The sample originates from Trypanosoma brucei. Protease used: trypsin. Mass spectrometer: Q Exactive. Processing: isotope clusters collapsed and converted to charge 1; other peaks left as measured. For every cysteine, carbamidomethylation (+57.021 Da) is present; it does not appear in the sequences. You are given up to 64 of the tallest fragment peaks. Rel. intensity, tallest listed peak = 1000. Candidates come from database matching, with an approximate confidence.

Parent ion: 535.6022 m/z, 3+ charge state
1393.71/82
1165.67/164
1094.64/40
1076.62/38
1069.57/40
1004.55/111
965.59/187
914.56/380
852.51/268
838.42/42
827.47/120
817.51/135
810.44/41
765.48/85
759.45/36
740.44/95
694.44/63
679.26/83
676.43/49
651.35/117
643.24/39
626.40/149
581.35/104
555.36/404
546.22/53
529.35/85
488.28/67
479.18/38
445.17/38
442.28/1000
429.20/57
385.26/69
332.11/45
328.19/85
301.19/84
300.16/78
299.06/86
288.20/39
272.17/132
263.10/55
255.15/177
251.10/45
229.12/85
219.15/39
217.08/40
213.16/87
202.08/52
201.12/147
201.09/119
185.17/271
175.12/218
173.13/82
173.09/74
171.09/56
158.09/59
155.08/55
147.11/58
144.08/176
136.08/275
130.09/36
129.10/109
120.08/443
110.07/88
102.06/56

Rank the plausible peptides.
EAFDTDVSNALGLPR
Certainty: secure, 99%

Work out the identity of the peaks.
102.06 = a1, 120.08 = imm. F, 158.09 = y1-NH3, 173.09 = a2, 175.12 = y1, 201.09 = b2, 202.08 = int SN, 217.08 = int DT, 255.15 = y2-NH3, 263.10 = int FD, 272.17 = y2, 332.11 = int DTD, 385.26 = y3, 442.28 = y4, 445.17 = b4-H2O, 479.18 = int FDTD, 546.22 = b5-H2O, 555.36 = y5, 626.40 = y6, 679.26 = b6, 740.44 = y7, 810.44 = y8-NH3, 827.47 = y8

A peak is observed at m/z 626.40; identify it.
m/z 626.40 is due to y6, that is, the last 6 residues (ALGLPR), charge 1+.

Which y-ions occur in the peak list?
y1, y2, y3, y4, y5, y6, y7 and y8.

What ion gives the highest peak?
The peak at m/z 442.28 comes from y4, that is, the last 4 residues (GLPR), charge 1+.

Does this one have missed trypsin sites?
No missed cleavages.